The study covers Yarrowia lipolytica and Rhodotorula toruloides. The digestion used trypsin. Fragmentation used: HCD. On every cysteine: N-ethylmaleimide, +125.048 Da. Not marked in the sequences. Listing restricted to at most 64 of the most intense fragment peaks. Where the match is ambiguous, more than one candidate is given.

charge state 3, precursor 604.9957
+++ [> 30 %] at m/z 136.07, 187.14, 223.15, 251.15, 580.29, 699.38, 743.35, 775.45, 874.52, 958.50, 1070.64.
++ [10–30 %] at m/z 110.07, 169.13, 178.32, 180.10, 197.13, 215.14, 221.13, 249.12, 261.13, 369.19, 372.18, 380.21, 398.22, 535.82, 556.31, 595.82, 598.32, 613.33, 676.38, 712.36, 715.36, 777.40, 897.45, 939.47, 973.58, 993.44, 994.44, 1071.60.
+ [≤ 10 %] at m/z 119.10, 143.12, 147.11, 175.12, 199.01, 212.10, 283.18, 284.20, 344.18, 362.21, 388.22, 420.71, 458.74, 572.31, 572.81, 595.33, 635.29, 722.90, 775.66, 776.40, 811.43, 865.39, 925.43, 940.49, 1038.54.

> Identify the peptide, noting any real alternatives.
* RPDPNYPVVVFRPEK (confidence 0.99)

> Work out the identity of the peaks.
y7+ = 874.52, b6+ = 743.35, b5+ = 580.29, y9+ = 1070.64, immonium Y = 136.07, y6+ = 775.45, y5+ = 676.38, b6++ = 372.18, b8+ = 939.47, a6+ = 715.36, y9++ = 535.82, y8+ = 973.58, b3+ = 369.19, b9+ = 1038.54, y12++ = 722.90, y6++ = 388.22, b7++ = 420.71, y1+ = 147.11

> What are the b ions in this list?
b3, b5, b6, b7, b8 and b9.

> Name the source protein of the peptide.
RHTO0S04e08768g1_1 (RHTO0S_04e08768g, A0A061ARG6, Rhodotorula toruloides), residues 136 to 150 (shared; other genes: 2).

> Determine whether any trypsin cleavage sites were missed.
It has none.